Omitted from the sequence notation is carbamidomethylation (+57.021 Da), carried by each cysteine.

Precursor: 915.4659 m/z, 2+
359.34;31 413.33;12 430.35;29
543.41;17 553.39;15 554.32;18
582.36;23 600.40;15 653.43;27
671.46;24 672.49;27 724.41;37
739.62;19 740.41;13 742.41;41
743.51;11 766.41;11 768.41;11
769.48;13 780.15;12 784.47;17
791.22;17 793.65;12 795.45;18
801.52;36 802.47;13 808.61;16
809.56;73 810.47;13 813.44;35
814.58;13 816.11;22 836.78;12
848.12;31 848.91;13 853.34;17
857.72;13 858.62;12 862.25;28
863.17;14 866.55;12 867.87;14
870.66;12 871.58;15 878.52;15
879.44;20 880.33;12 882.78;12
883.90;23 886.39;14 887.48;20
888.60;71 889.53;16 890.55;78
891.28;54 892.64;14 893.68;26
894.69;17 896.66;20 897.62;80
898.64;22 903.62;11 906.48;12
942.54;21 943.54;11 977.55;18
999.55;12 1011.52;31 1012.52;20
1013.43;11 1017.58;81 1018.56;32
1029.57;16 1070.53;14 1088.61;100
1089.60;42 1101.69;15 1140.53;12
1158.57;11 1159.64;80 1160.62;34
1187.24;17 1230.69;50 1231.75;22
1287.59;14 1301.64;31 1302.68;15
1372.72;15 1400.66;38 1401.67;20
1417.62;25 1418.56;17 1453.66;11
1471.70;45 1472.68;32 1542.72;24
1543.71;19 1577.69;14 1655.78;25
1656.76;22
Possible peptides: {"EVAASAAAAAESEELAALR": "99%"}
Modifications: none
Error: +0.3 ppm
Bonds covered: 14 of 18
From protein: GRIP domain-containing protein (CHLRE_09g398808v5, A0A2K3DEU8)
Annotated peaks:
y10	1088.61
y9	1017.58
y11	1159.64
y8	888.60
y12	1230.69
b16	1471.70
y10 M+1	1089.60
b9	742.41
b15	1400.66
b9-H2O	724.41
y7	801.52
b10	813.44
y11 M+1	1160.62
y9 M+1	1018.56
b16 M+1	1472.68
b12-H2O	1011.52
y3	359.34
y13	1301.64
y4	430.35
y6	672.49
b8-H2O	653.43
b18	1655.78
b17	1542.72
b8	671.46
b7-H2O	582.36
y12 M+1	1231.75
b18 M+1	1656.76
b11	942.54
b12-H2O M+1	1012.52
b15 M+1	1401.67
b17 M+1	1543.71
b10-H2O	795.45
y5	543.41
y7-NH3	784.47
y8 M+1	889.53
b12	1029.57
y14	1372.72
b7	600.40
y13 M+1	1302.68
b14	1287.59
y7 M+1	802.47
b10 M+1	814.58
y9-H2O	999.55
b13-H2O	1140.53
y4-NH3	413.33
precursor-H2O++	906.48
b9 M+1	743.51
b11 M+1	943.54
b13	1158.57
b16-H2O	1453.66

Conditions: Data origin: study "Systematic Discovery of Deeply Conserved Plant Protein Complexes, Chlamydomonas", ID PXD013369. Sample: Chlamydomonas reinhardtii. Recorded for this sample: run type: fraction series; material: whole cells; fraction: 50. Digested with trypsin. Acquired with CID fragmentation. Fragments were measured at unit resolution, so match them within 0.5 m/z.